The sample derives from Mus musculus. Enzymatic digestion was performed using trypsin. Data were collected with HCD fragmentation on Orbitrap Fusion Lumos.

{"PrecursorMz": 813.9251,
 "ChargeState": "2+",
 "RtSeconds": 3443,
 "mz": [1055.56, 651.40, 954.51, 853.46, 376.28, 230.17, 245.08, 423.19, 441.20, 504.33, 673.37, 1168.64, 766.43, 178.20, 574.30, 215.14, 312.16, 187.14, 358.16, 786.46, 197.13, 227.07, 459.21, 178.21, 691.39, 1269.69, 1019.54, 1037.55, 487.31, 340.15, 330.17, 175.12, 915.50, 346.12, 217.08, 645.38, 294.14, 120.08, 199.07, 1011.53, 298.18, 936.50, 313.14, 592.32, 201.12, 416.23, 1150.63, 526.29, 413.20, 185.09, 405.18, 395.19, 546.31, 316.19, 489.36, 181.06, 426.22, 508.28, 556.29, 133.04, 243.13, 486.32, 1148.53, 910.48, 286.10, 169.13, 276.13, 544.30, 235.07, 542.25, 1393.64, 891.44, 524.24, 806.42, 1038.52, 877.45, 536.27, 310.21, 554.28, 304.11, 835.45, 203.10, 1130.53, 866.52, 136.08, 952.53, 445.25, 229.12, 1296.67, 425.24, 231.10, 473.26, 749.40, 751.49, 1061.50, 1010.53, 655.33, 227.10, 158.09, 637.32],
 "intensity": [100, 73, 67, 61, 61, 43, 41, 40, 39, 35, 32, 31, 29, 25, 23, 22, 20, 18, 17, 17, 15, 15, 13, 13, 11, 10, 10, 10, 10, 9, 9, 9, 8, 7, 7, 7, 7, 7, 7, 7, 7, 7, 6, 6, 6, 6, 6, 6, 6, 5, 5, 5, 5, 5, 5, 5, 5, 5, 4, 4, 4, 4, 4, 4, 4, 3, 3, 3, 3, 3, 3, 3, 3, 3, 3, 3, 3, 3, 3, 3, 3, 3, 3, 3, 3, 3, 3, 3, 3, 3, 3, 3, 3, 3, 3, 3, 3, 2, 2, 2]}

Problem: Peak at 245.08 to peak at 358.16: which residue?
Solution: Gap 113.08: leucine or isoleucine (L/I), residue mass 113.08.

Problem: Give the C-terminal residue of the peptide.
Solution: K, that is, lysine.

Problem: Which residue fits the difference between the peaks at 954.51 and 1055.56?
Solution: Peak-to-peak difference 101.05; matches threonine (T), residue mass 101.05.

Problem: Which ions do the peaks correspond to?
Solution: 376.28 -> y1 +K(tmt); 504.33 -> y2 +Q; 651.40 -> y3 +F; 766.43 -> y4 +D; 853.46 -> y5 +S; 954.51 -> y6 +T; 1055.56 -> y7 +T; 1168.64 -> y8 +L; 1269.69 -> y9 +T; 749.40 -> y11++ +DL; 245.08 -> b2 +ED; 358.16 -> b3 +L; 459.21 -> b4 +T; 486.32 -> y2-H2O; 487.31 -> y2-NH3; 835.45 -> y5-H2O; 936.50 -> y6-H2O; 1037.55 -> y7-H2O; 1150.63 -> y8-H2O; 227.07 -> b2-H2O; 340.15 -> b3-H2O; 441.20 -> b4-H2O; 554.28 -> b5-H2O; 655.33 -> b6-H2O; 217.08 -> a2; 330.17 -> a3; 185.09 -> int TT-H2O; 187.14 -> int LT-CO; 197.13 -> int LT-H2O; 201.12 -> int DL-CO; 203.10 -> int TT; 215.14 -> int LT; 229.12 -> int DL; 276.13 -> int FQ; 286.10 -> int TSD-H2O; 298.18 -> int TLT-H2O; 304.11 -> int TSD; 316.19 -> int TLT; 120.08 -> immonium F; 230.17 -> whole tag

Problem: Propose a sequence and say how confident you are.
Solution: EDLTLTTSDFQK(tmt)
Probability: 0.99
Competing matches: none close

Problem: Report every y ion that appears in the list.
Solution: y1, y2, y3, y4, y5, y6, y7, y8, y9 and y11.